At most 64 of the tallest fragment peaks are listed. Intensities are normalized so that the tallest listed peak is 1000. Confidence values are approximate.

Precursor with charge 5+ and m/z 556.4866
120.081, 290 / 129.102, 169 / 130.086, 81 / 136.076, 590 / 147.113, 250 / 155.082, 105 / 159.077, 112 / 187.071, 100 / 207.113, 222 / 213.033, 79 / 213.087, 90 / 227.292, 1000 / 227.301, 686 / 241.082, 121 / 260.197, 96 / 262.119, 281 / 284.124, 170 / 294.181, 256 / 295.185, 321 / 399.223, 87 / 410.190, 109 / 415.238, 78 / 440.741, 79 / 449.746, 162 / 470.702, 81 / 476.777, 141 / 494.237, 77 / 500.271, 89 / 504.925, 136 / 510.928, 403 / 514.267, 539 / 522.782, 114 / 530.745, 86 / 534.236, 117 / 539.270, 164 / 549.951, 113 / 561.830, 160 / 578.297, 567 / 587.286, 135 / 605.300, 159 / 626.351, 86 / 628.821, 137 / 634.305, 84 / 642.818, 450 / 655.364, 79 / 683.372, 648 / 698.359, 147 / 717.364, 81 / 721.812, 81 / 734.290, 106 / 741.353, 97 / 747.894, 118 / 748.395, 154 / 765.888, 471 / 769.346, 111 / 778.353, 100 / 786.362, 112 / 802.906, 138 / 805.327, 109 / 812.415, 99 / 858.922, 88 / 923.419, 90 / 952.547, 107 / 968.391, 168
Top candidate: VRVGDRNTEQEEGGEAVHEVEVVIK, 90%
Calculated mass: 2777.3944 Da; Error: +0.8 ppm; Backbone bonds with an ion: 11 of 24; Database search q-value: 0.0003; Protein match: Coagulation factor X (F10, P00742); Residues: 286-310; Taxon: Homo sapiens; Neutral mass: 2777.397 Da; Order not fixed by the main ion series: V1-N7, A16-V17, H18-V23
Peak annotations:
- y1, 147.113
- y2, 260.197
- y8, 952.547
- y8^2, 476.777
- y10^2, 561.830
- y11^2, 626.351
- y13^2, 683.372
- y14^2, 747.894
- y15^2, 812.415
- b7^2, 399.223
- b8^2, 449.746
- b9^2, 514.267
- b10^2, 578.297
- b11^2, 642.818
- y1-H2O, 129.102
- y1-NH3, 130.086
- b2-NH3^2, 120.081
- b8-H2O^2, 440.741
- b11-NH3^2, 634.305
- y14^2 13C, 748.395
Likely also present: AYFHNGDYPGEPFILHHSTSYNSK/5 at m/z 557.06, with y7 786.362, b7 805.327, y8 923.419, b8 968.391

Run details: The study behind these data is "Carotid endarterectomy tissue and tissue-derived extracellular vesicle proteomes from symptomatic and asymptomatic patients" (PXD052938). The sample originates from Homo sapiens. Carotid endarterectomy specimens from symptomatic and asymptomatic patients were dissected into the maximally diseased plaque zone and adjacent marginal zones. Extracellular vesicles were isolated from each region and profiled by label-free proteomics alongside a subset of intact tissues. The aim is to see how the plaque vesicle proteome differs by symptom status and tissue region. Protease used: trypsin. Data were collected with HCD fragmentation on Orbitrap Exploris 480.